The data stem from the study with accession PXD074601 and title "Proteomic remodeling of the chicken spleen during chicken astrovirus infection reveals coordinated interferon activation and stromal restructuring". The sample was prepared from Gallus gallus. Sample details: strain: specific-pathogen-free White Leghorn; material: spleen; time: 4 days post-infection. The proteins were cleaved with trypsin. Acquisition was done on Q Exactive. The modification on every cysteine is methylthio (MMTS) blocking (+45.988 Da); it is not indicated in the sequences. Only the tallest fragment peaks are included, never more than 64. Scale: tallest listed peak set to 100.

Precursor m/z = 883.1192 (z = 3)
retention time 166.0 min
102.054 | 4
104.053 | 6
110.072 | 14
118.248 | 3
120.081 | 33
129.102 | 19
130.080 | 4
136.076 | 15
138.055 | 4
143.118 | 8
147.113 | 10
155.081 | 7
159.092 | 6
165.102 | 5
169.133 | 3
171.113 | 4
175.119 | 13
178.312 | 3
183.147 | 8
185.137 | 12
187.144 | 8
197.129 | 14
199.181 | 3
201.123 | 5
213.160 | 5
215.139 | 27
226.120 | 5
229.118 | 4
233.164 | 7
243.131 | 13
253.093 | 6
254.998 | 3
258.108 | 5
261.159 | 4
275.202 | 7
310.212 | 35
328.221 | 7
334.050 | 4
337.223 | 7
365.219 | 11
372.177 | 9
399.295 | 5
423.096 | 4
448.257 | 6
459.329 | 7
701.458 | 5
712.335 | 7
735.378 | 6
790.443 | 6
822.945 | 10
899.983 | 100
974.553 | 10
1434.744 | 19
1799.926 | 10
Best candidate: LTLVCDSAPGPITMDLTGDLEALKK, 0.90
Chemical formula: C114H195N27O38S3
Monoisotopic mass: 2646.3318 Da
Explained intensity: 61%
Order not fixed by the main ion series: L1-T2, V4-A8, P9-G10, P11-I12, T13-L16, T17-D19, L20-E21, A22-L23
Peaks accounted for: 899.983 [y17^2], 310.212 [b3-H2O], 215.139 [b2], 1434.744 [y13], 129.102 [y1-H2O], 197.129 [b2-H2O], 243.131 [int(LE)], 365.219 [int(PGPI)], 822.945 [y15^2], 147.113 [y1], 974.553 [y9], 187.144 [a2], 459.329 [y4], 328.221 [b3], 155.081 [int(PG)], 275.202 [y2], 104.053 [M immonium], 213.160 [int(LV)], 201.123 [int(DL-CO)], 226.120 [int(APG)], 701.458 [y6], 102.054 [E immonium], 423.096 [int(CDSA)], 229.118 [int(DL)]